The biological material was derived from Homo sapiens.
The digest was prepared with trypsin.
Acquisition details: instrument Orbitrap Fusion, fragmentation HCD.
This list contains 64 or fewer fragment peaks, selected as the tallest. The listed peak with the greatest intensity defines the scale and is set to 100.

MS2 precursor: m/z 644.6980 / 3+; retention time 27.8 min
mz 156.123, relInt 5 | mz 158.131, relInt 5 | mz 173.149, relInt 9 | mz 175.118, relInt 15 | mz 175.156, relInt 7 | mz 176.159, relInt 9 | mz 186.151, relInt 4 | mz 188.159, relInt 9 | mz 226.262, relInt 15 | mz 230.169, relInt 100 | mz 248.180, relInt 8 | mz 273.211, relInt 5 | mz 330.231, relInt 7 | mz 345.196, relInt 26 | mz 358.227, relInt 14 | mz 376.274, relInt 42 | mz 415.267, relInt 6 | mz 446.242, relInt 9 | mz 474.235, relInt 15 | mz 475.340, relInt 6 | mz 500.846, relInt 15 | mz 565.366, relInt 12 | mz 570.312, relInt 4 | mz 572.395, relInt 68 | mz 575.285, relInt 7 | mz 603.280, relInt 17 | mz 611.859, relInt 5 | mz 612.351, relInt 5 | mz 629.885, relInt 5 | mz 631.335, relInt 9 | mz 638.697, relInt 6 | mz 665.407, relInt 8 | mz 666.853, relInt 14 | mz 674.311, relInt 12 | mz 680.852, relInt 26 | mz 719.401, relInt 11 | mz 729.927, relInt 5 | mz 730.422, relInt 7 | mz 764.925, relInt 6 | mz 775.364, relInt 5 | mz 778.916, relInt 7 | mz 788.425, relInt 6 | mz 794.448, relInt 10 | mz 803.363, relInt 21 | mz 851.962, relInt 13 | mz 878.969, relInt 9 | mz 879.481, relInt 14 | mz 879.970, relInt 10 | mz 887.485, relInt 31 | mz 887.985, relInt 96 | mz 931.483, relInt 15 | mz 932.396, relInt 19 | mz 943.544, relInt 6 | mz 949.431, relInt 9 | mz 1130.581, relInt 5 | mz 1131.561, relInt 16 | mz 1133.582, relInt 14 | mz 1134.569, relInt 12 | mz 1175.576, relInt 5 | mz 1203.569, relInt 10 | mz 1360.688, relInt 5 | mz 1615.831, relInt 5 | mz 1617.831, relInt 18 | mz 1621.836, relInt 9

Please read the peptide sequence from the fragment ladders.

In neutral form, the 3+ precursor at m/z 644.6980 has a mass of 1931.072 Da.

y-ion ladder, read starting at the C-terminus, from H2O plus a proton (19.018):
y1 376.274: +357.256 = K(+229.16)
y2 475.340: +99.066 = V
y3 572.395: +97.055 = P
Final y -> MH+: 1359.68 = a gap, not read here

b-ion ladder, read starting at the N-terminus, from a single proton (1.007):
b1 345.196: +344.189 = D with the terminal +229.16
b2 474.235: +129.039 = E
b3 603.280: +129.045 = E
b4 674.311: +71.031 = A
b5 803.363: +129.052 = E
b6 932.396: +129.033 = E
b8 1360.688: +428.292 = possibly A + K(+229.16) (order not shown)
Difference between MH+ less water and the last b ion: 553.38 = a gap, not read here

What the steps support is [TMT6plex]-DEEAEE<gap 428.292>PVK[TMT6plex]; they leave the rest open.

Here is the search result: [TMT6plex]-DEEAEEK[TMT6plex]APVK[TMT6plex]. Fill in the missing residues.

The gap of 428.292 is K[TMT6plex]A, calculated 428.295.
Total: 1931.082 Da calculated, 1931.072 Da from the precursor.

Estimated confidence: very strong
Explained peaks: tag ion at 230.169, b(1) at 345.196, y(1) at 376.274, a(2) at 446.242, b(2) at 474.235, y(2) at 475.340, y(5)++ at 500.846, y(6)++ at 565.366, y(3) at 572.395, a(3) at 575.285, b(3) at 603.280, y(7)++ at 629.885, prec-H2O+++ at 638.697, y(8)++ at 665.407, b(4) at 674.311, b(8)++ at 680.852, y(9)++ at 729.927, y(9)++ iso1 at 730.422, a(5) at 775.364, b(10)++ at 778.916, y(10)++ at 794.448, b(5) at 803.363, b(6) at 932.396, b(8) at 1360.688